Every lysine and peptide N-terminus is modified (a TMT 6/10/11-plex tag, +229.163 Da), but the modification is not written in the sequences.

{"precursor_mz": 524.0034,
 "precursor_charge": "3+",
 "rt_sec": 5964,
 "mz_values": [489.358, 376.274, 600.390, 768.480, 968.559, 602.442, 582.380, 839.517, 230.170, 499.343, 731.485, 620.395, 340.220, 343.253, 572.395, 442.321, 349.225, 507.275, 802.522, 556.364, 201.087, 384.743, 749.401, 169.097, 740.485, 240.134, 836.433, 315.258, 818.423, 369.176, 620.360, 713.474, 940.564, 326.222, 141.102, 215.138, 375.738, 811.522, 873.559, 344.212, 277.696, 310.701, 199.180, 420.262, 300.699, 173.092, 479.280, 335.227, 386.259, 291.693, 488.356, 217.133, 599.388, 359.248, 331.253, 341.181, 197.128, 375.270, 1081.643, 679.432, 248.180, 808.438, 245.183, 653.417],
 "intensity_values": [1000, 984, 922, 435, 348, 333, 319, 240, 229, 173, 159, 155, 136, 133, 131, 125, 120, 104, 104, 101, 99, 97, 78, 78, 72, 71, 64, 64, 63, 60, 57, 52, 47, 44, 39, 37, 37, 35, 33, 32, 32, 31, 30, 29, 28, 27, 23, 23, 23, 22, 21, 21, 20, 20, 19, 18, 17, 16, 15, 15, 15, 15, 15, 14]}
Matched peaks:
- y1 +K, 376.274
- y2 +L, 489.358
- y2++, 245.183
- y3 +L, 602.442
- y4 +E, 731.485
- y5 +A, 802.522
- y6 +A, 873.559
- b1 +I, 343.253
- b2 +V, 442.321
- b3 +G, 499.343
- b4 +T, 600.390
- b6 +PA, 768.480
- b7 +A, 839.517
- b8 +E, 968.559
- b9 +L, 1081.643
- y1-NH3, 359.248
- y4-H2O, 713.474
- b4-H2O, 582.380
- b5-H2O, 679.432
- a1, 315.258
- a4, 572.395
- a6, 740.485
- a7, 811.522
- a8, 940.564
- PA-CO internal, 141.102
- PA internal, 169.097
- AE-CO internal, 173.092
- AE internal, 201.087
- PAA internal, 240.134
- TPAA internal, 341.181
- PAAE internal, 369.176
- whole tag, 230.170
Putative peptide: IVGTPAAELLK
Assignment confidence: 99%
Modifications: only the fixed ones
Chemical formula: C67[13C]8H130N14[15N]2O19
Precursor mass error: -1.5 ppm
Intensity explained: 81%
Bonds covered: 10 of 10
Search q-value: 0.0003
Neutral mass: 1568.988 Da

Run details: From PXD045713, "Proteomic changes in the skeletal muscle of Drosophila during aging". The biological source of the sample is Drosophila melanogaster. Sample conditions: run type: fraction series; strain: w1118; material: thorax (skeletal muscle), male; mixed conditions: age 1 week and 8 weeks; fraction: 4. The digestion used trypsin. Instrument = Orbitrap Fusion; fragmentation = HCD.